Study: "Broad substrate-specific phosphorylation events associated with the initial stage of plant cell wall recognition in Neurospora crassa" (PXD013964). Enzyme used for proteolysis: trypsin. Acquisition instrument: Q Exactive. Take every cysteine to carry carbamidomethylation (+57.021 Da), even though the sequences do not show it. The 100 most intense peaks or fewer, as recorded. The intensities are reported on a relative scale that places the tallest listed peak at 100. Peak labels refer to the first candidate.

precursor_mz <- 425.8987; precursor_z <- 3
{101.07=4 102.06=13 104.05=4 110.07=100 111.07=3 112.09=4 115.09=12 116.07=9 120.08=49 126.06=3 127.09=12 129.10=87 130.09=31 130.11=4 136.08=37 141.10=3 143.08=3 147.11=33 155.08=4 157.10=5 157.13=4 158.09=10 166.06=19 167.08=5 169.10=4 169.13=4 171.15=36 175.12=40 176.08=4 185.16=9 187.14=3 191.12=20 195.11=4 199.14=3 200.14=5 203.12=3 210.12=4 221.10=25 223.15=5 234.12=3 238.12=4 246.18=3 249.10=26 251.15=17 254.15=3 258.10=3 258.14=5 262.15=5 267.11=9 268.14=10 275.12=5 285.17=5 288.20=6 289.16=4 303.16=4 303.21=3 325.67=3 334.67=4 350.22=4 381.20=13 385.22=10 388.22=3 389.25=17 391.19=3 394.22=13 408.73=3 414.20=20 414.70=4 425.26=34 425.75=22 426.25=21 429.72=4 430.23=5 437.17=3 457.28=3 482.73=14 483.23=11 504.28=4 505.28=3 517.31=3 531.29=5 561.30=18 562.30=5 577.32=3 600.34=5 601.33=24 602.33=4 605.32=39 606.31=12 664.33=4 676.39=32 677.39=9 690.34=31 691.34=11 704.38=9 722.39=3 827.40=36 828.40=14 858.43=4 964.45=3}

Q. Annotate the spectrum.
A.
- imm. E, 102.06
- imm. H, 110.07
- imm. H M+1, 111.07
- imm. R-NH3, 112.09
- y1-NH3, 158.09
- a2, 171.15
- y1, 175.12
- b2, 199.14
- y2, 288.20
- int(VIH), 350.22
- y3, 389.25
- y7²⁺, 414.20
- y7²⁺ M+1, 414.70
- y8²⁺, 482.73
- y8²⁺ M+1, 483.23
- y4, 504.28
- y5, 561.30
- y5 M+1, 562.30
- y6, 690.34
- y6 M+1, 691.34
- y7, 827.40
- y7 M+1, 828.40
- y8, 964.45

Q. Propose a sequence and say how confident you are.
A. VVIHHEGDTLR (99%)

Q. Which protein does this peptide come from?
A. Nitrate reductase [NADPH] (nit-3, P08619), residues 549 to 559.